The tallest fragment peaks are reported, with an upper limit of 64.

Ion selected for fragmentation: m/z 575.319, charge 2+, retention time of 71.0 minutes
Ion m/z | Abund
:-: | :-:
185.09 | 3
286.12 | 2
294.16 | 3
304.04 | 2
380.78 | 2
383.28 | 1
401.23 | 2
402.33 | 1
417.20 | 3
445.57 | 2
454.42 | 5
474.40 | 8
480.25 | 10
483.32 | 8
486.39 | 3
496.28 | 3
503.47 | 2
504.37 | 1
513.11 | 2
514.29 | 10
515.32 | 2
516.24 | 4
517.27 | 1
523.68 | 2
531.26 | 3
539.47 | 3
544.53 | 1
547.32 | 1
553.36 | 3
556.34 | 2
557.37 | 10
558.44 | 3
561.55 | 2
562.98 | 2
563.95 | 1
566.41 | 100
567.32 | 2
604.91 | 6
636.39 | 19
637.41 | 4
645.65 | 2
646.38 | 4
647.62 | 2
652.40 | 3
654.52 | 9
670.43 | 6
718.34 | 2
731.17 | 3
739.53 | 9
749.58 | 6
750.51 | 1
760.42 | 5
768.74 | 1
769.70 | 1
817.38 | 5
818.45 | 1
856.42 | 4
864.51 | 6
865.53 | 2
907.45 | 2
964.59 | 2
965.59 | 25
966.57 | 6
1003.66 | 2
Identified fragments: 185.09 b2, 294.16 y2, 401.23 b4, 480.25 y3, 483.32 y8 2+, 486.39 a5, 496.28 b5-H2O, 514.29 b5, 515.32 b5 iso1, 553.36 b6-H2O, 566.41 p-H2O 2+, 636.39 y5, 637.41 y5 iso1, 652.40 b7-H2O, 670.43 b7, 749.58 y6, 750.51 y6 iso1, 856.42 b8, 864.51 y7, 865.53 y7 iso1, 965.59 y8, 966.57 y8 iso1, 1003.66 b9
Ranked matches:
  ALTDLGVWFK (prob. 0.99)
Mods: none
Molecular formula: C56H84N12O14
Explained intensity: 65%
Neutral mass: 1148.623 Da
Order taken from the database: A1-L2, G6-V7

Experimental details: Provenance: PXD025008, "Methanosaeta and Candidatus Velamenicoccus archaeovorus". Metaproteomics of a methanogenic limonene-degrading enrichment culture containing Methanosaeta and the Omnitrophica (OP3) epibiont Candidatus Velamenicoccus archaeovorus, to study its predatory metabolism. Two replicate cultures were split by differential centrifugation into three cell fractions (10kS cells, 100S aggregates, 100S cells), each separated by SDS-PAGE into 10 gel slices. Differential ultracentrifugation (10 000 S and 100 S), protein extraction, SDS-PAGE with 10 slices per lane, in-gel trypsin digestion, C18 ZipTip cleanup, Easy-nLC II nano-HPLC with LTQ Orbitrap Velos MS/MS. Sample conditions: run type: fraction series; organism: Methanosaeta and Candidatus Velamenicoccus archaeovorus (enrichment culture); material: cells; medium: methanogenic medium with limonene as carbon source; extract: 10 000 S pellet (10kS cells); fraction: gel slice 02. Digestion: trypsin. Acquisition details: instrument LTQ Orbitrap Velos, fragmentation CID. MS2 resolution: low (0.5 m/z tolerance).